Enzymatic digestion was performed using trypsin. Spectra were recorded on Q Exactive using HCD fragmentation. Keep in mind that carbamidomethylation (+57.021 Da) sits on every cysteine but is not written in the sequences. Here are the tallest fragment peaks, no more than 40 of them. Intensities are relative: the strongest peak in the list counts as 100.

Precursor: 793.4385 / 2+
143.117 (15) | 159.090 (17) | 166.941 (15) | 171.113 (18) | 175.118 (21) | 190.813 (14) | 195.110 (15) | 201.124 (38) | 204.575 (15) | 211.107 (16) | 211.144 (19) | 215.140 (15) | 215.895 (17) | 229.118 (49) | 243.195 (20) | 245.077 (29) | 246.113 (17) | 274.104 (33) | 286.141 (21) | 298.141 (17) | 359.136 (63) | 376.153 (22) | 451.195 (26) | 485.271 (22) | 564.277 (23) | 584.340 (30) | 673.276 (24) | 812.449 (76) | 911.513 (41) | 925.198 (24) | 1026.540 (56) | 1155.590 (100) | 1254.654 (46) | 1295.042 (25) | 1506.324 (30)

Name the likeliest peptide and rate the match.
KAGLDVLDVDEVILS (prob. 99%)

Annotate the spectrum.
201.124 → y2-18
286.141 → int GLD
485.271 → b5
584.340 → b6
812.449 → b8
911.513 → b9
1026.540 → b10
1155.590 → b11
1254.654 → b12